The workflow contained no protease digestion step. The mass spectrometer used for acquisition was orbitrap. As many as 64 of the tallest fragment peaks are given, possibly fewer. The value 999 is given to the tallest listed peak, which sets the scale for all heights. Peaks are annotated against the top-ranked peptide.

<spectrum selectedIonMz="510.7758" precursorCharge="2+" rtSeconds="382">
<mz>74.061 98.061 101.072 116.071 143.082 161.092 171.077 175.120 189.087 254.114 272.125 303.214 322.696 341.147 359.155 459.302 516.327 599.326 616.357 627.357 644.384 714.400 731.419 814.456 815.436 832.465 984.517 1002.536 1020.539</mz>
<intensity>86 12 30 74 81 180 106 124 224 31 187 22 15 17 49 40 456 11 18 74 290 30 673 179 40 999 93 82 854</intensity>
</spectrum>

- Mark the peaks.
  [(175.12, "y1+"), (303.21, "y2+"), (459.30, "y4+"), (516.33, "y5+"), (644.38, "y6+"), (322.70, "y6++"), (731.42, "y7+"), (832.47, "y8+"), (189.09, "b2+"), (627.36, "y6-NH3+"), (814.46, "y8-H2O+"), (815.44, "y8-NH3+"), (171.08, "b2-H2O+"), (272.13, "b3-H2O+"), (359.16, "b4-H2O+"), (161.09, "a2+"), (1020.54, "parent+"), (74.06, "Imm-T"), (101.07, "Imm-Q")]

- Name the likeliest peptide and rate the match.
  STTSQGGVKR, secure, 99%

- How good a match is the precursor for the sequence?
  The expected m/z is 510.7753, making the error +1.1 ppm.

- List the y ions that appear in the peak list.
  y1, y2, y4, y5, y6, y7 and y8.